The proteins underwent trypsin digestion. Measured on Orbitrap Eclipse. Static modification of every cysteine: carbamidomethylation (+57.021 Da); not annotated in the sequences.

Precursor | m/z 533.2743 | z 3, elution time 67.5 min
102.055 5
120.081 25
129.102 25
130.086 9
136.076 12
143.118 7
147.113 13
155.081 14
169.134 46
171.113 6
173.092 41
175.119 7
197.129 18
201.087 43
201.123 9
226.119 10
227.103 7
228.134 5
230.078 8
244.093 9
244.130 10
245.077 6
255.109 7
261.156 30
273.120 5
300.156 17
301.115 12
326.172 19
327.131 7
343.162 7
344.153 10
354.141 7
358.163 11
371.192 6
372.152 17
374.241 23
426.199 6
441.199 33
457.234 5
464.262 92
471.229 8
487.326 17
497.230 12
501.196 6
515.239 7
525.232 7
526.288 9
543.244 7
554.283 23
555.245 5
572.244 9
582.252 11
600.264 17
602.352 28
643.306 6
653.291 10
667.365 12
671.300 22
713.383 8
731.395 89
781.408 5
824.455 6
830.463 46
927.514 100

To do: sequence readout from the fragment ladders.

The precursor has m/z 533.2743 and charge 3+, which gives a neutral mass of 1596.801 Da.

The y ions, taken from the C-terminus, build up from water plus a proton (19.018):
y1 147.113: +128.095 = K
y2 261.156: +114.043 = N
y3 374.241: +113.085 = L/I
y4 487.326: +113.085 = L/I
y5 602.352: +115.026 = D
y6 731.395: +129.043 = E
y7 830.463: +99.068 = V
y8 927.514: +97.051 = P
Gap between the last y ion and the whole peptide (MH+): 670.29 = a gap, not read here

b ladder (N-terminus first), start = proton (1.007):
b2 201.087: +200.080 = perhaps A + E (order unknown)
b3 300.156: +99.069 = V
b4 371.192: +71.036 = A
b6 543.244: +172.052 = perhaps D + G (order unknown)
b7 600.264: +57.020 = G
b8 671.300: +71.036 = A

Reading, N- to C-terminus: (200.080 Da)VA(172.052 Da)GAPVEDLLNK (unresolved stretches are given as masses). I and L are not distinguished.

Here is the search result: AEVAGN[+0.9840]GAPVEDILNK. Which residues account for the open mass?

AE accounts for the 200.080 gap (calc. 200.080).
GN[+0.9840] accounts for the 172.052 gap (calc. 172.048).
The peptide's calculated mass is 1596.800 Da.

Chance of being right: 0.95
Fragment matches:
147.11 → y1
261.16 → y2
374.24 → y3
487.33 → y4
602.35 → y5
731.40 → y6
830.46 → y7
927.51 → y8
464.26 → y8++
201.09 → b2
300.16 → b3
371.19 → b4
543.24 → b6
600.26 → b7
671.30 → b8
129.10 → y1-H2O
130.09 → y1-NH3
244.13 → y2-NH3
713.38 → y6-H2O
525.23 → b6-H2O
582.25 → b7-H2O
653.29 → b8-H2O
173.09 → a2
643.31 → a8
143.12 → internal-VA-CO
169.13 → internal-PV-CO
171.11 → internal-VA
197.13 → internal-PV
226.12 → internal-GAP
228.13 → internal-LN
230.08 → internal-GN[+0.9840]G
244.09 → internal-AGN[+0.9840]
245.08 → internal-ED
301.12 → internal-AGN[+0.9840]G
326.17 → internal-PVE
343.16 → internal-VAGN[+0.9840]
358.16 → internal-EDI
441.20 → internal-PVED
554.28 → internal-PVEDI
667.37 → internal-PVEDIL
102.06 → imm E